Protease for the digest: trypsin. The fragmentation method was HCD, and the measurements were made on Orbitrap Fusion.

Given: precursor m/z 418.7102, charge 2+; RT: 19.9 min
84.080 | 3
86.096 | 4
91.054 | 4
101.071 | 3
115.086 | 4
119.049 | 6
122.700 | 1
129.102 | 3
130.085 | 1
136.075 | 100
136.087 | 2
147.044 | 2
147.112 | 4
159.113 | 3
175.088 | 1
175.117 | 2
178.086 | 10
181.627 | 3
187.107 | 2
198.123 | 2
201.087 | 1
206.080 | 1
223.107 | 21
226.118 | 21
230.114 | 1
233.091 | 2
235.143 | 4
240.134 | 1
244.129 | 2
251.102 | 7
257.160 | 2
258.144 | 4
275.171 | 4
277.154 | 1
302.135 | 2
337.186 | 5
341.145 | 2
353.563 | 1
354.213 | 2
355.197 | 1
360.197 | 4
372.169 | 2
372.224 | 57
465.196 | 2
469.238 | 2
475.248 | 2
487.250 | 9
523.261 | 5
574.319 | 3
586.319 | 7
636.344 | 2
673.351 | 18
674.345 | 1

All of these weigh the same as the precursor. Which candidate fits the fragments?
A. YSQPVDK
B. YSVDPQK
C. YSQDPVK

B, that is, YSVDPQK.

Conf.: 99%
Annotated peaks:
mz,ion
84.080,imm(K-NH3)
101.071,imm(Q)
129.102,y1-H2O
130.085,y1-NH3
136.075,imm(Y)
147.112,y1
159.113,int SV-CO
187.107,int SV
198.123,int PQ-CO
223.107,a2
226.118,int PQ
233.091,b2-H2O
244.129,y4^2
251.102,b2
257.160,y2-H2O
258.144,y2-NH3
275.171,y2
302.135,int SVD
341.145,int DPQ
354.213,y3-H2O
355.197,y3-NH3
372.224,y3
465.196,b4
469.238,y4-H2O
487.250,y4
586.319,y5
673.351,y6